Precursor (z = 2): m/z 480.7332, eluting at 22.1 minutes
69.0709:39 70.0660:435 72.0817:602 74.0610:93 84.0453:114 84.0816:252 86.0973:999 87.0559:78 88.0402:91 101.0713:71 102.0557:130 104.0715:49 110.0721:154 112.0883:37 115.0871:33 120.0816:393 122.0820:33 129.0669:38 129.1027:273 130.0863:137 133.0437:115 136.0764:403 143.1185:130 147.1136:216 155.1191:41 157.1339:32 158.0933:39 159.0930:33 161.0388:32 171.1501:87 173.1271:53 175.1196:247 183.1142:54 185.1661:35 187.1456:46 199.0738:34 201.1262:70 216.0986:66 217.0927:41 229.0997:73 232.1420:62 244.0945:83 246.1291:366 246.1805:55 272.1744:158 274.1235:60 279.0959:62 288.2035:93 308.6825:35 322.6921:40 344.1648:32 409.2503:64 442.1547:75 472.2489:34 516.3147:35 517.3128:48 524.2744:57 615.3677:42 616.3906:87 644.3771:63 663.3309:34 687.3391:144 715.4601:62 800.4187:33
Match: C[Carbamidomethyl]LYDYVK
Conf.: 0.99
Mods: carbamidomethylation on C1 | Molecular formula: C44H65N9O13S | Calculated monoisotopic mass: 959.4423 Da | Bonds covered: 6 of 6 | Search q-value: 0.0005 | Neutral mass: 959.452 Da
Ions assigned: 147.1136 is y1, 246.1805 is y2, 409.2503 is y3, 524.2744 is y4, 687.3391 is y5, 800.4187 is y6, 274.1235 is b2, 129.1027 is y1-H2O, 130.0863 is y1-NH3, 133.0437 is a1, 246.1291 is a2, 72.0817 is imm(V), 84.0816 is imm(K-NH3), 86.0973 is imm(L/I), 88.0402 is imm(D), 136.0764 is imm(Y)

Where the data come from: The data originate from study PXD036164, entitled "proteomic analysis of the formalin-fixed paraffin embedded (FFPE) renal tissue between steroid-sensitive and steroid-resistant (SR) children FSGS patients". Source organism: Homo sapiens. Sample conditions: material: kidney biopsy, formalin-fixed paraffin-embedded; clinical group: focal segmental glomerulosclerosis (children). Proteins were cut into peptides with trypsin. Spectra were recorded on Q Exactive HF using HCD fragmentation.